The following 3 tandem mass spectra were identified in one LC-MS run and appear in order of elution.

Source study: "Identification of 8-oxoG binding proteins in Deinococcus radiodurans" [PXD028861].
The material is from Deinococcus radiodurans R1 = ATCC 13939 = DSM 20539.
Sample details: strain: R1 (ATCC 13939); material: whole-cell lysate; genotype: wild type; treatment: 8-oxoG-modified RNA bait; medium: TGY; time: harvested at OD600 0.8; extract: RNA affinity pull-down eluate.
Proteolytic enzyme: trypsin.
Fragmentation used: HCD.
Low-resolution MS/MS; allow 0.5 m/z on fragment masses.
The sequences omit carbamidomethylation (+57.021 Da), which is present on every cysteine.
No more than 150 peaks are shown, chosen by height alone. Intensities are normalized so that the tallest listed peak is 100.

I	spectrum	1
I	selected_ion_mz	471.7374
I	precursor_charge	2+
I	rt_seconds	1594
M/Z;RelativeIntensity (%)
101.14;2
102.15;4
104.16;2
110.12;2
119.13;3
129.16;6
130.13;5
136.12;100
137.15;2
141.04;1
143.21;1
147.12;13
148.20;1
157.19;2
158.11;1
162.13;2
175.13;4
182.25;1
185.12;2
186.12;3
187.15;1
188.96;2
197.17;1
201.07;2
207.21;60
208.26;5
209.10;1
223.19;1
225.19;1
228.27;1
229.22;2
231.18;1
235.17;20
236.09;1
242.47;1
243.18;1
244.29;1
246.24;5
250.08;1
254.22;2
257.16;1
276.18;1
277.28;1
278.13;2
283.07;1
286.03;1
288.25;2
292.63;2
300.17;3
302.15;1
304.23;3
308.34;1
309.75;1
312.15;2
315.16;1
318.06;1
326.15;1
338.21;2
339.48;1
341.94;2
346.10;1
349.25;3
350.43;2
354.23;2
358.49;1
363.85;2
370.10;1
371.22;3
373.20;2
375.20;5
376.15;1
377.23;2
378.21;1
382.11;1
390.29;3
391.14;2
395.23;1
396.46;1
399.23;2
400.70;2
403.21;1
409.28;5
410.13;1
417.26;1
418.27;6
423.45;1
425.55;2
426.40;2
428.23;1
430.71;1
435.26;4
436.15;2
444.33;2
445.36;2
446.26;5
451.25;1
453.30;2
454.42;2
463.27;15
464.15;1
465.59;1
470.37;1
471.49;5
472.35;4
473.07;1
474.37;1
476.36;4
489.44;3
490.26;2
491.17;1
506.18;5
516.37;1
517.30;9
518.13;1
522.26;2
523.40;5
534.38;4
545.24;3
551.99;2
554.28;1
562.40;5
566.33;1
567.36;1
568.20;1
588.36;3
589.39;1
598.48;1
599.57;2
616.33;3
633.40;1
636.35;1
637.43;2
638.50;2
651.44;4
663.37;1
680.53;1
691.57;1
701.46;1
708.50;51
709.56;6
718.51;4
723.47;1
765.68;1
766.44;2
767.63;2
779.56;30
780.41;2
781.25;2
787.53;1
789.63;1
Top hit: YAGGANYVK
Confidence in the match: 0.99
Marked peaks: 207.21 (a(2)+), 708.50 (y(7)+), 779.56 (y(8)+), 235.17 (b(2)+), 147.12 (y(1)+), 517.30 (b(6)-NH3+), 129.16 (y(1)-H2O+), 709.56 (y(7)+ M+1), 409.28 (y(3)+), 246.24 (y(2)+), 523.40 (y(4)+), 651.44 (y(6)+), 534.38 (b(6)+), 349.25 (b(4)+), 780.41 (y(8)+ M+1), 518.13 (b(6)-NH3+ M+1), 410.13 (y(3)+ M+1)

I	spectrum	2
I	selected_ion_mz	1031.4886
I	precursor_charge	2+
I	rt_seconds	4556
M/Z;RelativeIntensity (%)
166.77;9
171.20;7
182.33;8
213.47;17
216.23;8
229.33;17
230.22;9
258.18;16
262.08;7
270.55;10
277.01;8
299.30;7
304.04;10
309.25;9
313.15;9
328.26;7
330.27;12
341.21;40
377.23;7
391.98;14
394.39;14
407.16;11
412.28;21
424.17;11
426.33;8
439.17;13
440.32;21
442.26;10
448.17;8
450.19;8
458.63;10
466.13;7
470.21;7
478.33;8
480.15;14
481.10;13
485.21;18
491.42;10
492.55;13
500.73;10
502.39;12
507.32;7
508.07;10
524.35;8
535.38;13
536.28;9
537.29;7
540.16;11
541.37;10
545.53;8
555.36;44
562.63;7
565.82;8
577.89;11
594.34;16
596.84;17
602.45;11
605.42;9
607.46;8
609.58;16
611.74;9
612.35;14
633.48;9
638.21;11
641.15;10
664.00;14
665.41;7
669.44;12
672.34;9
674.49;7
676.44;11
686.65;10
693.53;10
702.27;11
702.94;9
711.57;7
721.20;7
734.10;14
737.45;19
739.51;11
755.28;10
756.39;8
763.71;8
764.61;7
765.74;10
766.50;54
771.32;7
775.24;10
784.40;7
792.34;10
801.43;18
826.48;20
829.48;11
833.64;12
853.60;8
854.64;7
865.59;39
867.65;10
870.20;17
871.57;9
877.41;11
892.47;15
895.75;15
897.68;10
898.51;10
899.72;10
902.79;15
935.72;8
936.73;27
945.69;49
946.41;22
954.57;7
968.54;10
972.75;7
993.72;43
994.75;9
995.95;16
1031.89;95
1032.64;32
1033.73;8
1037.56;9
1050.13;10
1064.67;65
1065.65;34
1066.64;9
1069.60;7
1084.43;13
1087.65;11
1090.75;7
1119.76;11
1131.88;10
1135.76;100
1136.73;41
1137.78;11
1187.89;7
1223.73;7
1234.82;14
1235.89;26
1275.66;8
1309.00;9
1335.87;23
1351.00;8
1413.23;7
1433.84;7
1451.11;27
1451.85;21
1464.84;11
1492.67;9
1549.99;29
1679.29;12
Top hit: ATPDQVDTVAAQVCASCLR
Confidence in the match: 0.99
Marked peaks: 1135.76 (y(10)+), 1064.67 (y(9)+), 766.50 (y(6)+), 945.69 (y(17)++), 993.72 (y(8)+), 1136.73 (y(10)+ M+1), 865.59 (y(7)+), 1065.65 (y(9)+ M+1), 1549.99 (y(14)+), 1335.87 (y(12)+), 1234.82 (y(11)+), 612.35 (b(6)+), 535.38 (y(4)+), 994.75 (y(8)+ M+1), 1433.84 (y(13)-NH3+), 1069.60 (b(11)+)

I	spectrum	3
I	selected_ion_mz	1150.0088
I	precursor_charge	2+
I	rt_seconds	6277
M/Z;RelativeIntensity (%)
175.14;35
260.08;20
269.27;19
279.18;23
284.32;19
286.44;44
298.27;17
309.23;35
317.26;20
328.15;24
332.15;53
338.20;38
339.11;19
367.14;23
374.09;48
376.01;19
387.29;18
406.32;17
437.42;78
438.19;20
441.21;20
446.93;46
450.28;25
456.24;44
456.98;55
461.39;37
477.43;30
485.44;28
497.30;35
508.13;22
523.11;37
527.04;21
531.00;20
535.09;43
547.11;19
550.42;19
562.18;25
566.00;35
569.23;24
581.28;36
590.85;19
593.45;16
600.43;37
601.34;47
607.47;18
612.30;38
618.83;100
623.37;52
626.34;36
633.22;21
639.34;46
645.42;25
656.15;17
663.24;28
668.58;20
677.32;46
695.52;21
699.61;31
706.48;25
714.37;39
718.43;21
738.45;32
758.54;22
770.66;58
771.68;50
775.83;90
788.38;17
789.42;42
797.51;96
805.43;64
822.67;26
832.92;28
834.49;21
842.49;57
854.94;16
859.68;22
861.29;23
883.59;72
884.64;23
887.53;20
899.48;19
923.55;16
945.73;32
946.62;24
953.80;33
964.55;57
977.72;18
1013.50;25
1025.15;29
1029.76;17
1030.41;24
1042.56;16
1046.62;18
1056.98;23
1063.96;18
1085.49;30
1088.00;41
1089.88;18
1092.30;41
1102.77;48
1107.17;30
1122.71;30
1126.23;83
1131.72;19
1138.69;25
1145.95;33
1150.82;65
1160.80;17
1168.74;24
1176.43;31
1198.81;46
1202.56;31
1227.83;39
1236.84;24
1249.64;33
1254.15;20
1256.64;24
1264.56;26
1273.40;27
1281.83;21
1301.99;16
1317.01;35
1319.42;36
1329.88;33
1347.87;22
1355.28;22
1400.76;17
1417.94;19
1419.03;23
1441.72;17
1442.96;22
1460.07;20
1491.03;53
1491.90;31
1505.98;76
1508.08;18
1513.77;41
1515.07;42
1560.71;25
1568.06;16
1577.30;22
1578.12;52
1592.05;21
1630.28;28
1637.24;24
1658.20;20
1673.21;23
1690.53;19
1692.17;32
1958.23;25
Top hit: YDLSEDASTDTAM[+15.9949]IFGEVYR
Confidence in the match: 0.99
Marked peaks: 437.42 (y(3)+), 1505.98 (y(13)+), 883.59 (y(7)+), 770.66 (y(6)+), 964.55 (b(9)-H2O+), 623.37 (y(5)+), 1198.81 (b(11)+), 338.20 (y(2)+), 461.39 (b(4)-H2O+), 175.14 (y(1)+), 1692.17 (y(15)+), 1202.56 (y(10)+), 279.18 (b(2)+), 1419.03 (y(12)+), 884.64 (y(7)+ M+1), 695.52 (a(6)+)